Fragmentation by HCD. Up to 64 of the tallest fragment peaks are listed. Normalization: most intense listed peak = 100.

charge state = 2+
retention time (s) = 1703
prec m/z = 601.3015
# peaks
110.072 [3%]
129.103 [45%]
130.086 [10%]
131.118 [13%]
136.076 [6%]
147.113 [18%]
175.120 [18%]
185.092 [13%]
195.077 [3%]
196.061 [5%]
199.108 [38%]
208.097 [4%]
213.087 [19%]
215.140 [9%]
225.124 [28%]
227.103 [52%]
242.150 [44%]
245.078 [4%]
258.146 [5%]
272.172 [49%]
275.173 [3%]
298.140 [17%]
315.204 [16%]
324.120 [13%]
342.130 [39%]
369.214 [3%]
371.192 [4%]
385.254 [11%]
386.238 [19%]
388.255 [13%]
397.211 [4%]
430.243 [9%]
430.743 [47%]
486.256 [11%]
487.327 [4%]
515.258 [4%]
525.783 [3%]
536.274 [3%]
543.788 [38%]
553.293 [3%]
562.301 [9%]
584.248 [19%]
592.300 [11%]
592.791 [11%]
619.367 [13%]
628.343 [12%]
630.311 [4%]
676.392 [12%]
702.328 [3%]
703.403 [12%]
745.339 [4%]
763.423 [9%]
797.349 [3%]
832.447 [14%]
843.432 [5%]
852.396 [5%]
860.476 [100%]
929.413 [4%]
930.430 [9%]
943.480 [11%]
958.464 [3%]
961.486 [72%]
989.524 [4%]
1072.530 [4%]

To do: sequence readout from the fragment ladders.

The 2+ precursor at m/z 601.3015 corresponds to a neutral mass of 1200.588 Da.

Reading the y ions from the C-terminus, with water plus a proton (19.018) as the start:
y1 175.120: +156.102 = R
y2 272.172: +97.052 = P
y3 385.254: +113.082 = L/I
y5 619.367: +234.113 = tentatively A + Y, or F + S, or H + P, order unknown
y6 676.392: +57.025 = G
y7 763.423: +87.031 = S
y8 860.476: +97.053 = P
y9 989.524: +129.048 = E
How far from the last y ion to MH+? 212.07 = tentatively D + P, order unknown

Beginning at a proton (1.007), read the b ions from the N-terminus:
b2 213.087: +212.080 = tentatively D + P, order unknown
b3 342.130: +129.043 = E
b? 930.430: +588.300 = an unread stretch
What is left from the last b ion to MH+ less water: 253.16 = tentatively P + R, order unknown

From these steps alone: [212.080 Da]EPSG[234.113 Da]LPR. Mass does not tell L from I, so L stands for either.

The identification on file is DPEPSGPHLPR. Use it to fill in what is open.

212.080 = DP (calculated 212.080)
234.113 = PH (calculated 234.112)
Whole peptide: calculated 1200.589 Da, measured 1200.588.

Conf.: 99%
Fragment annotation: 110.072: imm H, 175.120: y1, 185.092: a2, 195.077: b2-H2O, 199.108: int PE-CO, 213.087: b2, 227.103: int PE, 272.172: y2, 324.120: b3-H2O, 342.130: b3, 385.254: y3, 430.743: y8^2, 486.256: y9-H2O^2, 543.788: y10^2, 592.300: precursor-H2O^2, 592.791: precursor-NH3^2, 619.367: y5, 676.392: y6, 763.423: y7, 860.476: y8, 930.430: b9, 989.524: y9